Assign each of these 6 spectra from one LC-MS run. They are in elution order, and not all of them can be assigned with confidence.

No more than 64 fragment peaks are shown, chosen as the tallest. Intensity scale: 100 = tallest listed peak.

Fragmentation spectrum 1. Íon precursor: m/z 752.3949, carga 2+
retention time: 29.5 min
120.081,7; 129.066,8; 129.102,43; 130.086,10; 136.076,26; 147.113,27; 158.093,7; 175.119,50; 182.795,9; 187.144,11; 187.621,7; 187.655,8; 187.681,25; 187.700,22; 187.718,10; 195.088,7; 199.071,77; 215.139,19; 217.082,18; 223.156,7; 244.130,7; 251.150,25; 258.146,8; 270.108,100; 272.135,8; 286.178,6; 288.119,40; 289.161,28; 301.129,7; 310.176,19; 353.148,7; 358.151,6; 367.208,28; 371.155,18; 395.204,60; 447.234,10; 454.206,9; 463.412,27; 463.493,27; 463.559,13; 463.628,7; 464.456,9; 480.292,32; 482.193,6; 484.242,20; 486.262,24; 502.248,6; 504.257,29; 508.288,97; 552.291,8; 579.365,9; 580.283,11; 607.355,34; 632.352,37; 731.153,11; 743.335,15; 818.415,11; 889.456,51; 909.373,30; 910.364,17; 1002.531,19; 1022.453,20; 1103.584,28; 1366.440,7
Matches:
1) DTALTIAADKGHYK 99%
Annotated peaks:
120.081,7 <?>; 129.066,8 <?>; 129.102,43 <y1-H2O>; 130.086,10 <y1-NH3>; 136.076,26 <imm Y>; 147.113,27 <y1>; 158.093,7 <?>; 175.119,50 <?>; 182.795,9 <?>; 187.144,11 <?>; 187.621,7 <?>; 187.655,8 <?>; 187.681,25 <?>; 187.700,22 <?>; 187.718,10 <?>; 195.088,7 <?>; 199.071,77 <b2-H2O>; 215.139,19 <?>; 217.082,18 <b2>; 223.156,7 <?>; 244.130,7 <?>; 251.150,25 <?>; 258.146,8 <?>; 270.108,100 <b3-H2O>; 272.135,8 <?>; 286.178,6 <TAL internal>; 288.119,40 <b3>; 289.161,28 <?>; 301.129,7 <?>; 310.176,19 <y2>; 353.148,7 <?>; 358.151,6 <GHY internal>; 367.208,28 <?>; 371.155,18 <?>; 395.204,60 <?>; 447.234,10 <y3>; 454.206,9 <?>; 463.412,27 <?>; 463.493,27 <?>; 463.559,13 <?>; 463.628,7 <?>; 464.456,9 <?>; 480.292,32 <?>; 482.193,6 <?>; 484.242,20 <b5-H2O>; 486.262,24 <?>; 502.248,6 <b5>; 504.257,29 <y4>; 508.288,97 <?>; 552.291,8 <y10(2+)>; 579.365,9 <?>; 580.283,11 <?>; 607.355,34 <?>; 632.352,37 <y5>; 731.153,11 <?>; 743.335,15 <?>; 818.415,11 <y7>; 889.456,51 <y8>; 909.373,30 <?>; 910.364,17 <?>; 1002.531,19 <y9>; 1022.453,20 <?>; 1103.584,28 <y10>; 1366.440,7 <?>

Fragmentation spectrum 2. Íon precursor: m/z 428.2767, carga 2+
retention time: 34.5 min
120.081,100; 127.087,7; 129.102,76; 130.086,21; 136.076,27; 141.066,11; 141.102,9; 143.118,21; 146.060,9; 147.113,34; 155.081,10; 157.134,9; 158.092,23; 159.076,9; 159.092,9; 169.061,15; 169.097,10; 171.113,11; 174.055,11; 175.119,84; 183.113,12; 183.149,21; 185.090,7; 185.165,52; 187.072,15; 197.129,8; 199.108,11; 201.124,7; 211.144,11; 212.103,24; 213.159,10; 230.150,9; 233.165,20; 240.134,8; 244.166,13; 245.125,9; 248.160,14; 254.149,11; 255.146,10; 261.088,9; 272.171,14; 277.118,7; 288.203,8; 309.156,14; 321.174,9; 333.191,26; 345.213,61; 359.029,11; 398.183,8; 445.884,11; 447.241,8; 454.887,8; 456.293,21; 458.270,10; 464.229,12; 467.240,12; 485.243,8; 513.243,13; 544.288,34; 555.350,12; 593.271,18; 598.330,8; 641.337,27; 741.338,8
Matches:
1) KAKQKPR 90%
Annotated peaks:
120.081,100 <?>; 127.087,7 <?>; 129.102,76 <?>; 130.086,21 <?>; 136.076,27 <?>; 141.066,11 <?>; 141.102,9 <?>; 143.118,21 <?>; 146.060,9 <?>; 147.113,34 <?>; 155.081,10 <?>; 157.134,9 <?>; 158.092,23 <y1-NH3>; 159.076,9 <?>; 159.092,9 <?>; 169.061,15 <?>; 169.097,10 <?>; 171.113,11 <?>; 174.055,11 <?>; 175.119,84 <y1>; 183.113,12 <b2-NH3>; 183.149,21 <?>; 185.090,7 <?>; 185.165,52 <?>; 187.072,15 <?>; 197.129,8 <?>; 199.108,11 <?>; 201.124,7 <?>; 211.144,11 <?>; 212.103,24 <?>; 213.159,10 <?>; 230.150,9 <?>; 233.165,20 <?>; 240.134,8 <?>; 244.166,13 <?>; 245.125,9 <?>; 248.160,14 <?>; 254.149,11 <?>; 255.146,10 <y2-NH3>; 261.088,9 <?>; 272.171,14 <y2>; 277.118,7 <?>; 288.203,8 <?>; 309.156,14 <?>; 321.174,9 <?>; 333.191,26 <?>; 345.213,61 <?>; 359.029,11 <?>; 398.183,8 <?>; 445.884,11 <?>; 447.241,8 <?>; 454.887,8 <?>; 456.293,21 <b4>; 458.270,10 <?>; 464.229,12 <?>; 467.240,12 <?>; 485.243,8 <?>; 513.243,13 <?>; 544.288,34 <?>; 555.350,12 <?>; 593.271,18 <?>; 598.330,8 <?>; 641.337,27 <?>; 741.338,8 <?>

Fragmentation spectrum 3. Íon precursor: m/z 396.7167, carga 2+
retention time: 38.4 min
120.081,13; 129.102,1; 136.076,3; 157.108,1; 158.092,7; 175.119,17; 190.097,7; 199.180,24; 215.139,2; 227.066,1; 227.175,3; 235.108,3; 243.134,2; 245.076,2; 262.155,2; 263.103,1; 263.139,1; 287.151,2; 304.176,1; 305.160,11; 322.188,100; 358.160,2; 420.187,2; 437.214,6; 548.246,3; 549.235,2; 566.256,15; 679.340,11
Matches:
1) LFSSPNK 60%
2) LTASSASR 15%
Annotated peaks under the best match:
120.081,13 <imm F>; 129.102,1 <y1-H2O>; 136.076,3 <?>; 157.108,1 <?>; 158.092,7 <?>; 175.119,17 <?>; 190.097,7 <?>; 199.180,24 <?>; 215.139,2 <?>; 227.066,1 <?>; 227.175,3 <?>; 235.108,3 <?>; 243.134,2 <?>; 245.076,2 <?>; 262.155,2 <?>; 263.103,1 <?>; 263.139,1 <?>; 287.151,2 <?>; 304.176,1 <?>; 305.160,11 <?>; 322.188,100 <?>; 358.160,2 <?>; 420.187,2 <?>; 437.214,6 <?>; 548.246,3 <?>; 549.235,2 <?>; 566.256,15 <?>; 679.340,11 <y6>

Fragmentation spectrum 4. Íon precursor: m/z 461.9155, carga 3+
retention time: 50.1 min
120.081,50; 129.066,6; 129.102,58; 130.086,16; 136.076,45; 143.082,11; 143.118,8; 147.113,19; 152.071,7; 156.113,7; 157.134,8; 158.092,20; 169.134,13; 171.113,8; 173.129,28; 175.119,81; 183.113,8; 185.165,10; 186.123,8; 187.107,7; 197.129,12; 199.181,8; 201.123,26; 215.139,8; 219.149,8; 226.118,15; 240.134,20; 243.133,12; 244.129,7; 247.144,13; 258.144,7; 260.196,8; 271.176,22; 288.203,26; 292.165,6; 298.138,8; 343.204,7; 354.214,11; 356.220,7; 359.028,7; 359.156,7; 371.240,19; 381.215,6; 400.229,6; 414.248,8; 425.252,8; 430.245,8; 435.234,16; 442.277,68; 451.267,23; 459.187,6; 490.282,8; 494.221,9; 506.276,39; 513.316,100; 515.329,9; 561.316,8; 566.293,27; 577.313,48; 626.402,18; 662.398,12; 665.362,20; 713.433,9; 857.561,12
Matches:
1) YKDSLSLAAM[+15.9949]IR 98%
Annotated peaks:
120.081,50 <?>; 129.066,6 <?>; 129.102,58 <?>; 130.086,16 <?>; 136.076,45 <imm Y>; 143.082,11 <?>; 143.118,8 <?>; 147.113,19 <?>; 152.071,7 <?>; 156.113,7 <?>; 157.134,8 <?>; 158.092,20 <y1-NH3>; 169.134,13 <?>; 171.113,8 <?>; 173.129,28 <?>; 175.119,81 <y1>; 183.113,8 <?>; 185.165,10 <?>; 186.123,8 <?>; 187.107,7 <?>; 197.129,12 <?>; 199.181,8 <?>; 201.123,26 <?>; 215.139,8 <?>; 219.149,8 <?>; 226.118,15 <?>; 240.134,20 <?>; 243.133,12 <?>; 244.129,7 <?>; 247.144,13 <?>; 258.144,7 <?>; 260.196,8 <?>; 271.176,22 <y2-NH3>; 288.203,26 <y2>; 292.165,6 <b2>; 298.138,8 <?>; 343.204,7 <?>; 354.214,11 <?>; 356.220,7 <?>; 359.028,7 <?>; 359.156,7 <?>; 371.240,19 <y3-CH4SO>; 381.215,6 <?>; 400.229,6 <?>; 414.248,8 <?>; 425.252,8 <?>; 430.245,8 <?>; 435.234,16 <y3>; 442.277,68 <y4-CH4SO>; 451.267,23 <?>; 459.187,6 <?>; 490.282,8 <?>; 494.221,9 <b4>; 506.276,39 <y4>; 513.316,100 <y5-CH4SO>; 515.329,9 <?>; 561.316,8 <?>; 566.293,27 <?>; 577.313,48 <y5>; 626.402,18 <y6-CH4SO>; 662.398,12 <?>; 665.362,20 <?>; 713.433,9 <y7-CH4SO>; 857.561,12 <?>

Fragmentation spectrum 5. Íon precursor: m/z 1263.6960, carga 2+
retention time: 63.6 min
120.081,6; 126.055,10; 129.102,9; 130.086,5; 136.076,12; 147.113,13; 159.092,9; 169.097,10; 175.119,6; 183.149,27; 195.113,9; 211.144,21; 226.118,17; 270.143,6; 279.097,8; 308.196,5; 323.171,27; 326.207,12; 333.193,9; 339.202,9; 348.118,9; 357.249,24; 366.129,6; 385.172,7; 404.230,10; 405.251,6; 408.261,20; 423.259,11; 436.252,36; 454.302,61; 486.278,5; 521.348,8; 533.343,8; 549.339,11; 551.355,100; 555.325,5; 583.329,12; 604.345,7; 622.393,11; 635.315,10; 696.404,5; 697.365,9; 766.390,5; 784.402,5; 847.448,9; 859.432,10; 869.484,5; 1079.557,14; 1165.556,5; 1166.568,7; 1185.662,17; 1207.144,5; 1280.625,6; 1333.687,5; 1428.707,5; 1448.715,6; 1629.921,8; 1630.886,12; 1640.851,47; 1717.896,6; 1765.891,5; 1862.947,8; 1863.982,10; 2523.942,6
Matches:
1) LPPQIFNSPFSLPSEHLAPPPLK 99%
Annotated peaks:
120.081,6 <imm F>; 126.055,10 <?>; 129.102,9 <y1-H2O>; 130.086,5 <y1-NH3>; 136.076,12 <?>; 147.113,13 <y1>; 159.092,9 <?>; 169.097,10 <AP internal>; 175.119,6 <?>; 183.149,27 <a2>; 195.113,9 <PP internal>; 211.144,21 <b2>; 226.118,17 <PQ internal>; 270.143,6 <?>; 279.097,8 <?>; 308.196,5 <b3>; 323.171,27 <PPQ internal>; 326.207,12 <?>; 333.193,9 <?>; 339.202,9 <PQI internal>; 348.118,9 <?>; 357.249,24 <y3>; 366.129,6 <?>; 385.172,7 <?>; 404.230,10 <?>; 405.251,6 <PPPL internal>; 408.261,20 <a4>; 423.259,11 <?>; 436.252,36 <b4>; 454.302,61 <y4>; 486.278,5 <?>; 521.348,8 <a5>; 533.343,8 <?>; 549.339,11 <b5>; 551.355,100 <y5>; 555.325,5 <?>; 583.329,12 <?>; 604.345,7 <?>; 622.393,11 <y6>; 635.315,10 <PSEHLA internal>; 696.404,5 <b6>; 697.365,9 <PPQIFN internal>; 766.390,5 <?>; 784.402,5 <?>; 847.448,9 <?>; 859.432,10 <?>; 869.484,5 <?>; 1079.557,14 <?>; 1165.556,5 <?>; 1166.568,7 <?>; 1185.662,17 <y11>; 1207.144,5 <y22(2+)>; 1280.625,6 <?>; 1333.687,5 <?>; 1428.707,5 <?>; 1448.715,6 <?>; 1629.921,8 <?>; 1630.886,12 <?>; 1640.851,47 <?>; 1717.896,6 <?>; 1765.891,5 <?>; 1862.947,8 <?>; 1863.982,10 <?>; 2523.942,6 <?>

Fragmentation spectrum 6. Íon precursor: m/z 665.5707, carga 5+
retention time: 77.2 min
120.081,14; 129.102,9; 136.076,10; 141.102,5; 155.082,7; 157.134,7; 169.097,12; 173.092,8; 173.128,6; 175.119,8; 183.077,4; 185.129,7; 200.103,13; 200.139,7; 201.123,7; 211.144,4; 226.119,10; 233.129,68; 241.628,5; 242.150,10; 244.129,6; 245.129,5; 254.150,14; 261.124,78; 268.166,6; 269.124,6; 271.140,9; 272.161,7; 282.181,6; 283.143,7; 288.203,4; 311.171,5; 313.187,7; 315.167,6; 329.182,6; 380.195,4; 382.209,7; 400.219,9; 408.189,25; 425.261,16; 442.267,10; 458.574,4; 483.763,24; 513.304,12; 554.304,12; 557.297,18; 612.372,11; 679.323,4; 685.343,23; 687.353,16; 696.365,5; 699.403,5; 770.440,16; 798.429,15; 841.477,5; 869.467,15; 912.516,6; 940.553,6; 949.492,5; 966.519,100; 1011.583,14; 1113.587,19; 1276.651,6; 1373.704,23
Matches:
1) AKELAVSALGAIATAAQASLLPYFPAIMEHLR 99%
Annotated peaks:
120.081,14 <imm F>; 129.102,9 <?>; 136.076,10 <imm Y>; 141.102,5 <PA-CO internal>; 155.082,7 <AT-H2O internal>; 157.134,7 <LA-CO internal>; 169.097,12 <PA internal>; 173.092,8 <AT internal>; 173.128,6 <SL-CO internal>; 175.119,8 <y1>; 183.077,4 <?>; 185.129,7 <LA internal>; 200.103,13 <AQ internal>; 200.139,7 <b2>; 201.123,7 <SL internal>; 211.144,4 <LP internal>; 226.119,10 <ATA-H2O internal>; 233.129,68 <PY-CO internal>; 241.628,5 <?>; 242.150,10 <ALG internal>; 244.129,6 <ATA internal>; 245.129,5 <FP internal>; 254.150,14 <SAL-H2O internal>; 261.124,78 <PY internal>; 268.166,6 <?>; 269.124,6 <?>; 271.140,9 <AAQ internal>; 272.161,7 <SAL internal>; 282.181,6 <PAI internal>; 283.143,7 <?>; 288.203,4 <y2>; 311.171,5 <b3-H2O>; 313.187,7 <ALGA internal>; 315.167,6 <ATAA internal>; 329.182,6 <b3>; 380.195,4 <EHL internal>; 382.209,7 <?>; 400.219,9 <QASL internal>; 408.189,25 <PYF internal>; 425.261,16 <y3>; 442.267,10 <b4>; 458.574,4 <y11(3+)>; 483.763,24 <y8(2+)>; 513.304,12 <b5>; 554.304,12 <y4>; 557.297,18 <y9(2+)>; 612.372,11 <b6>; 679.323,4 <PAIMEH internal>; 685.343,23 <y5>; 687.353,16 <y11(2+)>; 696.365,5 <?>; 699.403,5 <b7>; 770.440,16 <b8>; 798.429,15 <y6>; 841.477,5 <?>; 869.467,15 <y7>; 912.516,6 <?>; 940.553,6 <b10>; 949.492,5 <y8-NH3>; 966.519,100 <y8>; 1011.583,14 <b11>; 1113.587,19 <y9>; 1276.651,6 <y10>; 1373.704,23 <y11>

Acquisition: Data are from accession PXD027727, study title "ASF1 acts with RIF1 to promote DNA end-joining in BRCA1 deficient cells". The biological source of the sample is Homo sapiens. Sample details: strain: HEK293T; material: cells; genotype: overexpression of SFB-tagged ASF1B; treatment: bait: SFB-ASF1B; extract: tandem affinity purification. Protease for the digest: trypsin. Run on Q Exactive HF, fragmented with HCD.